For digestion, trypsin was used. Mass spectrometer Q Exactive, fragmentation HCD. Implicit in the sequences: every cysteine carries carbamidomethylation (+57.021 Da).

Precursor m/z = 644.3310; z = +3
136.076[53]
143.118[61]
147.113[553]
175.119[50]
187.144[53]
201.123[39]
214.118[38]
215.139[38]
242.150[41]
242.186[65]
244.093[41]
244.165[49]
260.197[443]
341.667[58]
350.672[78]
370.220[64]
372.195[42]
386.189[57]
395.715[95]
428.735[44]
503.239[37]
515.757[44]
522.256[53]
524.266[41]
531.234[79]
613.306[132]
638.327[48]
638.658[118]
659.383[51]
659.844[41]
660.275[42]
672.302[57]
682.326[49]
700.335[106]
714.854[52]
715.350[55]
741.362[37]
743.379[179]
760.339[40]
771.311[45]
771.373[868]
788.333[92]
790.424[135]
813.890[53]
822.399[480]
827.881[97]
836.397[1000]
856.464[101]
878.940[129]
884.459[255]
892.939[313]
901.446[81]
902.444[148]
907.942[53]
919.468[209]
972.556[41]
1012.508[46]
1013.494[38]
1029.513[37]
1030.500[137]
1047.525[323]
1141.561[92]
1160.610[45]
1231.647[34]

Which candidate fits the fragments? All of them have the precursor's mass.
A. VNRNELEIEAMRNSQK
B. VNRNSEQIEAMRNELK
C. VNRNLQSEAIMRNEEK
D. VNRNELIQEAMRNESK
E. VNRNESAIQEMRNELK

Selected: E, VNRNESAIQEMRNELK. Per candidate, the matched b and y ions number 6 for A, 14 for B, 6 for C, 6 for D and 24 for E.

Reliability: 0.99
Interpreted peaks:
- 147.113: y1
- 260.197: y2
- 659.383: y5
- 790.424: y6
- 395.715: y6^2+
- 919.468: y7
- 1047.525: y8
- 524.266: y8^2+
- 1160.610: y9
- 1231.647: y10
- 659.844: y11^2+
- 214.118: b2
- 370.220: b3
- 613.306: b5
- 700.335: b6
- 350.672: b6^2+
- 771.373: b7
- 386.189: b7^2+
- 884.459: b8
- 1012.508: b9
- 1141.561: b10
- 714.854: b12^2+
- 836.397: b14^2+
- 892.939: b15^2+
- 242.186: y2-H2O
- 902.444: y7-NH3
- 1029.513: y8-H2O
- 1030.500: y8-NH3
- 515.757: y8-NH3^2+
- 907.942: y15-NH3^2+
- 682.326: b6-H2O
- 341.667: b6-H2O^2+
- 827.881: b14-NH3^2+
- 743.379: a7
- 856.464: a8
- 638.327: prec-H2O^3+
- 638.658: prec-NH3^3+
- 242.150: internal IQ
- 244.093: internal NE
- 531.234: internal EMRN
- 715.350: b12^2+ isotope